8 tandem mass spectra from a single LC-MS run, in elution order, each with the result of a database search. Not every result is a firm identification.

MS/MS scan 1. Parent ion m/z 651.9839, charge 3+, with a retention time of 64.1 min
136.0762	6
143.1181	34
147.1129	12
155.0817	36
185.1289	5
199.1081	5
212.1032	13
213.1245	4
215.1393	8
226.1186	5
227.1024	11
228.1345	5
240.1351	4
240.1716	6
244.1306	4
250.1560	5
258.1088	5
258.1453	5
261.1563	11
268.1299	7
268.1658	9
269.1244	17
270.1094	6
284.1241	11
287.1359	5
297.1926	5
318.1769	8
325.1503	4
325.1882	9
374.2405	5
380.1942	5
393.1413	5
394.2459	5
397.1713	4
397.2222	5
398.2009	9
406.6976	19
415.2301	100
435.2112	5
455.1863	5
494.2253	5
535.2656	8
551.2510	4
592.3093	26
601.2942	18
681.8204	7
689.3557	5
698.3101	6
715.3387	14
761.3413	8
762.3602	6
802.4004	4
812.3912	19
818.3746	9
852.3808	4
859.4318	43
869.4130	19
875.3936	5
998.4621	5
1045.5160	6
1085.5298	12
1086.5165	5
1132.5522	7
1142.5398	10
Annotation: 147.1129 [y1]; 261.1563 [y2]; 318.1769 [y3]; 415.2301 [y4]; 601.2942 [y6]; 715.3387 [y7]; 812.3912 [y8]; 406.6976 [y8 2+]; 869.4130 [y9]; 435.2112 [y9 2+]; 998.4621 [y10]; 681.8204 [y14 2+]; 155.0817 [b2]; 268.1658 [b3]; 325.1882 [b4]; 592.3093 [b7]; 689.3557 [b8]; 859.4318 [b10]; 1085.5298 [b12]; 1142.5398 [b13]; 244.1306 [y2-NH3]; 397.2222 [y4-H2O]; 398.2009 [y4-NH3]; 698.3101 [y7-NH3]; 852.3808 [y9-NH3]; 250.1560 [b3-H2O]; 240.1716 [a3]; 297.1926 [a4]; 199.1081 [internal PE-CO]; 212.1032 [internal PN]; 227.1024 [internal PE]; 268.1299 [internal GPP(ox)]; 269.1244 [internal GPN]; 284.1241 [internal GPE]; 325.1503 [internal GPP(ox)G]; 397.1713 [internal P(ox)GPE]; 494.2253 [internal PP(ox)GPE]
Best match: GPLGPP(ox)GPP(ox)GPEGPNGEPGNK, probability 0.65

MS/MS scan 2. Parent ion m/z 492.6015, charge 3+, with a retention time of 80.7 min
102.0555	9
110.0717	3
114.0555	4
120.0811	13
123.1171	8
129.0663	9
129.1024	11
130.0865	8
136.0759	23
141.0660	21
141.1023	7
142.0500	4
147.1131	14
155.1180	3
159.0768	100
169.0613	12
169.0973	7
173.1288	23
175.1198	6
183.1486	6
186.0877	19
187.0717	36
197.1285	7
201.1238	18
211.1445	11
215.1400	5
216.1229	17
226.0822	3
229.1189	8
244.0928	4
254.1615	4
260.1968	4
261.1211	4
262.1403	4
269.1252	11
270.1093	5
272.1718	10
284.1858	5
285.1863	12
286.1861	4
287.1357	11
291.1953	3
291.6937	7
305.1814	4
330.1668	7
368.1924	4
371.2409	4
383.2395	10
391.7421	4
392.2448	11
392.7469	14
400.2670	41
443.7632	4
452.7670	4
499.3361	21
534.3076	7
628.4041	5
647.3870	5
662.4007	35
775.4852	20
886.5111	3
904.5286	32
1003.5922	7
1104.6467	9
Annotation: 147.1131 [y1]; 400.2670 [y3]; 499.3361 [y4]; 662.4007 [y5]; 775.4852 [y6]; 904.5286 [y7]; 452.7670 [y7 2+]; 1003.5922 [y8]; 1104.6467 [y9]; 187.0717 [b2]; 244.0928 [b3]; 129.1024 [y1-H2O]; 130.0865 [y1-NH3]; 286.1861 [y2-NH3]; 383.2395 [y3-NH3]; 886.5111 [y7-H2O]; 443.7632 [y7-H2O 2+]; 169.0613 [b2-H2O]; 226.0822 [b3-H2O]; 159.0768 [a2]; 129.0663 [internal AG]; 173.1288 [internal TV-CO]; 186.0877 [internal GQ]; 197.1285 [internal VP]; 201.1238 [internal TV]; 229.1189 [internal VE]; 254.1615 [internal PR]; 269.1252 [internal GQT-H2O]; 287.1357 [internal GQT]; 330.1668 [internal TVE]; 102.0555 [Imm-E]; 136.0759 [Imm-Y]
Best match: DAGQTVELYVPRK, probability 0.99
Cleavage: one end was not made by the enzyme

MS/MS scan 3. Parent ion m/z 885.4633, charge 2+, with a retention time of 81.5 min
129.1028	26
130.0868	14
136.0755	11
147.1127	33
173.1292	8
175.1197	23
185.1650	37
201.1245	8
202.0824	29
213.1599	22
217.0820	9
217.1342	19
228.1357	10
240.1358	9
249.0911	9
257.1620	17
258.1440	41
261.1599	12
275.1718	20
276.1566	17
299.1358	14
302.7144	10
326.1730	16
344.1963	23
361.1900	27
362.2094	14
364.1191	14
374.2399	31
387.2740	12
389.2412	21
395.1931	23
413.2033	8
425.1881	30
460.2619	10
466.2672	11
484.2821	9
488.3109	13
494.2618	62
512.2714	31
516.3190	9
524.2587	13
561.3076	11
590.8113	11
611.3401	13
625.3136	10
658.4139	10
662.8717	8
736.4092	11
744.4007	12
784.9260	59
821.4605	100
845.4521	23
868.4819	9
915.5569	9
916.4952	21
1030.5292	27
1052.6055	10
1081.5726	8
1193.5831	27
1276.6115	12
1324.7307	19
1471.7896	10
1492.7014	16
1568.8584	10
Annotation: 147.1127 [y1]; 276.1566 [y2]; 389.2412 [y3]; 488.3109 [y4]; 658.4139 [y6]; 915.5569 [y8]; 1052.6055 [y9]; 1324.7307 [y13]; 662.8717 [y13 2+]; 1471.7896 [y14]; 736.4092 [y14 2+]; 1568.8584 [y15]; 784.9260 [y15 2+]; 202.0824 [b2]; 299.1358 [b3]; 129.1028 [y1-H2O]; 130.0868 [y1-NH3]; 258.1440 [y2-H2O]
Best match: SNPFGGASHAK(cm)GIVLEK, probability 0.75

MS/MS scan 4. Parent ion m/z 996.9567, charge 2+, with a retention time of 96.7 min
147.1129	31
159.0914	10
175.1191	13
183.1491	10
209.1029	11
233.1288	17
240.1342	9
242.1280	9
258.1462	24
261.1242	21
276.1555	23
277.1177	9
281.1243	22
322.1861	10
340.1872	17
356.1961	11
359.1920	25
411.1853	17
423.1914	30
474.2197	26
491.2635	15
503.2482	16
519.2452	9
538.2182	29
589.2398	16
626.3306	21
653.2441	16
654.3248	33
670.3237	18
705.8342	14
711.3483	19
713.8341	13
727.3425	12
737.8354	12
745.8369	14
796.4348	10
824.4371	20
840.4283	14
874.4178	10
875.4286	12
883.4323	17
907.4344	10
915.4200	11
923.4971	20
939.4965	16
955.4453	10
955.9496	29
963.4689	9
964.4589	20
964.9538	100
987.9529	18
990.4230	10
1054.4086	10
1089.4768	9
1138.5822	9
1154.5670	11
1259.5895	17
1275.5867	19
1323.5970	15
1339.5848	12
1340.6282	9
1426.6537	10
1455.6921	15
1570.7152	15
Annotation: 147.1129 [y1]; 276.1555 [y2]; 423.1914 [y3]; 538.2182 [y4]; 653.2441 [y5]; 1054.4086 [y8]; 737.8354 [y12 2+]; 915.4200 [y15 2+]; 277.1177 [b2]; 519.2452 [b4]; 939.4965 [b8]; 1455.6921 [b12]; 1570.7152 [b13]; 258.1462 [y2-H2O]; 359.1920 [y3-CH4SO]; 474.2197 [y4-CH4SO]; 990.4230 [y8-CH4SO]; 705.8342 [y12-CH4SO 2+]; 964.9538 [parent-CH4SO 2+]; 987.9529 [parent-H2O 2+]; 159.0914 [Imm-W]
Best match: YP(ox)IEHGIITNWDDM(ox)EK, probability 0.55 / YPIEH(ox)GIITNWDDM(ox)EK, probability 0.10 / YPIEHGIITNW(ox)DDM(ox)EK, probability 0.10

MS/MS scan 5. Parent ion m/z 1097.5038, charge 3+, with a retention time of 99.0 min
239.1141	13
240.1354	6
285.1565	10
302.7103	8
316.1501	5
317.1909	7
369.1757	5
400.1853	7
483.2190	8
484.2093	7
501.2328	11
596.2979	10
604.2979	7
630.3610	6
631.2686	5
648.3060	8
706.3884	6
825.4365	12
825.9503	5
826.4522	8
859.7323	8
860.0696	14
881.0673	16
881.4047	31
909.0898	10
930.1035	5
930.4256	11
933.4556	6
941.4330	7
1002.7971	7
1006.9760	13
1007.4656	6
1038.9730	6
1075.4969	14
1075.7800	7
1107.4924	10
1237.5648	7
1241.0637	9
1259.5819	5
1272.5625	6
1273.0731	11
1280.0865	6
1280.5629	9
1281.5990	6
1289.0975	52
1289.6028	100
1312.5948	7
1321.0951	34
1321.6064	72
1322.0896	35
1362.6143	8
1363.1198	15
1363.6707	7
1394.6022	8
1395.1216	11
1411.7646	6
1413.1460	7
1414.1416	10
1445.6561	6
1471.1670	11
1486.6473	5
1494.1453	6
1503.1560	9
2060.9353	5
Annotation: 317.1909 [y3]; 630.3610 [y6]; 933.4556 [y9]; 1038.9730 [y18 2+]; 1107.4924 [y19 2+]; 1272.5625 [y22 2+]; 1321.0951 [y23 2+]; 285.1565 [b3]; 400.1853 [b4]; 501.2328 [b5]; 648.3060 [b6]; 1075.4969 [b10]; 1486.6473 [b26 2+]; 1006.9760 [y18-CH4SO 2+]; 1289.0975 [y23-CH4SO 2+]; 1312.5948 [y23-NH3 2+]; 1494.1453 [y26-NH3 2+]; 483.2190 [b5-H2O]; 484.2093 [b5-NH3]; 631.2686 [b6-NH3]; 1413.1460 [b25-H2O 2+]; 316.1501 [internal VDT]; 1273.0731 [y22 2+ isotope]; 1289.6028 [y23-CH4SO 2+ isotope]; 1321.6064 [y23 2+ isotope]
Best match: ANVDTFPAC(cam)VHMM(ox)SNEREHLSSEALEAAR at M+2, probability 0.45 / ANVDTFPAC(cam)VHM(ox)MSNEREHLSSEALEAAR at M+2, probability 0.40

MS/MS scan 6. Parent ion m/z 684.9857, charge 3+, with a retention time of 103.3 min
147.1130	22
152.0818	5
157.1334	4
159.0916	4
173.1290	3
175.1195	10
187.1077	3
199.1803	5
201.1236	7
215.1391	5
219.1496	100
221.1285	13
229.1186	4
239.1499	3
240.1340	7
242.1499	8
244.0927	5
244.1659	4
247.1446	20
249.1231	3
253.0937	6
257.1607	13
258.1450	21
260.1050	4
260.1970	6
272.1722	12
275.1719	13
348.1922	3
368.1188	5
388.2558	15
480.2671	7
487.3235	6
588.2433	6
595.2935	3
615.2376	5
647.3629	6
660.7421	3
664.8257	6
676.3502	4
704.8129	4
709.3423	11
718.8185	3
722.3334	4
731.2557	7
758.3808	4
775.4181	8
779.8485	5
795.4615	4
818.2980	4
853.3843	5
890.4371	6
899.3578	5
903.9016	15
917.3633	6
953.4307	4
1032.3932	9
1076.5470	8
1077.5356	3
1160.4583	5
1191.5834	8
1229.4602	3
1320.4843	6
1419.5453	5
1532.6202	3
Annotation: 147.1130 [y1]; 275.1719 [y2]; 388.2558 [y3]; 487.3235 [y4]; 244.1659 [y4 2+]; 647.3629 [y5]; 775.4181 [y6]; 890.4371 [y7]; 1076.5470 [y9]; 1191.5834 [y10]; 664.8257 [y11 2+]; 722.3334 [y12 2+]; 779.8485 [y13 2+]; 853.3843 [y14 2+]; 903.9016 [y15 2+]; 953.4307 [y16 2+]; 247.1446 [b2]; 348.1922 [b3]; 257.1607 [y2-H2O]; 258.1450 [y2-NH3]; 758.3808 [y6-NH3]; 219.1496 [a2]; 173.1290 [internal VT-CO]; 187.1077 [internal SV]; 201.1236 [internal VT]; 221.1285 [internal TF-CO]; 242.1499 [internal LQ]; 244.0927 [internal DQ]; 249.1231 [internal TF]; 253.0937 [internal DH]; 260.1050 [internal C(cam)V]; 368.1188 [internal DDH]
Best match: FVTFDDHDSVDQC(cam)VLQK, probability 0.99
Cleavage: one end was not made by the enzyme

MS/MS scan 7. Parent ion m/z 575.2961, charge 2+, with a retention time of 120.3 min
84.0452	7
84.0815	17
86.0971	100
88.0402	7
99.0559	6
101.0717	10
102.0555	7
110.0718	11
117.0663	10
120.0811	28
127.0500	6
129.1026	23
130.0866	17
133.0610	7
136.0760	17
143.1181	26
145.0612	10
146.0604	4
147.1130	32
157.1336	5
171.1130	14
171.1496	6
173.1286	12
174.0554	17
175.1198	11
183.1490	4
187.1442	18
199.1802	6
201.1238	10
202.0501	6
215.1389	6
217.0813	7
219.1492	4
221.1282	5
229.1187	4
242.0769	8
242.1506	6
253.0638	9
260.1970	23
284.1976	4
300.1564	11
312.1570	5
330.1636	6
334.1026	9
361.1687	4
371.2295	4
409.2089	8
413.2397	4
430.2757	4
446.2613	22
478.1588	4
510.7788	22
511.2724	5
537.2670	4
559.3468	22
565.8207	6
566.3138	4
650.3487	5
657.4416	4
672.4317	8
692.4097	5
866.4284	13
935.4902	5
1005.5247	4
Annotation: 147.1130 [y1]; 260.1970 [y2]; 446.2613 [y4]; 559.3468 [y5]; 672.4317 [y6]; 1005.5247 [y8]; 145.0612 [b2]; 478.1588 [b4]; 129.1026 [y1-H2O]; 130.0866 [y1-NH3]; 371.2295 [y3-H2O]; 127.0500 [b2-H2O]; 242.0769 [b3-H2O]; 117.0663 [a2]; 284.1976 [internal ILG]; 300.1564 [internal LGE]; 413.2397 [internal ILGE]; 84.0452 [Imm-E-H2O]; 84.0815 [Imm-K-NH3]; 86.0971 [Imm-L/I]; 88.0402 [Imm-D]; 102.0555 [Imm-E]
Best match: GSDW(diox)ILGELK, probability 0.90

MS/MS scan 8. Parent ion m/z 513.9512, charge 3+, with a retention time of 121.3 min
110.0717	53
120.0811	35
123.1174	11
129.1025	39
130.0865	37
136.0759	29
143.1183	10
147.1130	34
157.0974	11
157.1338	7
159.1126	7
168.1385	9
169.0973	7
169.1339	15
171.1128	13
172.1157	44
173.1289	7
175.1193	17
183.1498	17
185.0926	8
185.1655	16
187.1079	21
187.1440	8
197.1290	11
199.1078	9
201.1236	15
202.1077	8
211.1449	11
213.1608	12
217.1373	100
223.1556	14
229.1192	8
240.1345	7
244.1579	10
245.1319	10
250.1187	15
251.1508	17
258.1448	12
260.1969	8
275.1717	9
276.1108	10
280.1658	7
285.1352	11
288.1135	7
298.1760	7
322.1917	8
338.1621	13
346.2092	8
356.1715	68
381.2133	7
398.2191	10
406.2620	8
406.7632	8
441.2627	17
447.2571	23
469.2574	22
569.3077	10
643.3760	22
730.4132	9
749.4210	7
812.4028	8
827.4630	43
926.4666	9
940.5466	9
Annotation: 147.1130 [y1]; 275.1717 [y2]; 346.2092 [y3]; 447.2571 [y4]; 643.3760 [y6]; 322.1917 [y6 2+]; 730.4132 [y7]; 827.4630 [y8]; 940.5466 [y9]; 245.1319 [b2]; 129.1025 [y1-H2O]; 130.0865 [y1-NH3]; 258.1448 [y2-NH3]; 217.1373 [a2]; 280.1658 [internal LPS-H2O]; 298.1760 [internal LPS]; 356.1715 [internal AFH]; 381.2133 [internal PSPV]; 398.2191 [internal FHL]; 469.2574 [internal IAFH]; 110.0717 [Imm-H]; 120.0811 [Imm-F]
Best match: MIAFHLPSPVTAQK, probability 0.99
Cleavage: one end was not made by the enzyme

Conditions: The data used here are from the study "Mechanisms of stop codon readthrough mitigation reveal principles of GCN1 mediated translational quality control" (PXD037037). Organisms in this study: Caenorhabditis elegans and Homo sapiens. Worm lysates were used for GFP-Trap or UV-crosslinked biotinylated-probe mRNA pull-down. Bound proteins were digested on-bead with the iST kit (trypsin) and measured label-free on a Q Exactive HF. Proteolysis was carried out with trypsin. Instrument: Q Exactive HF; fragmentation: HCD.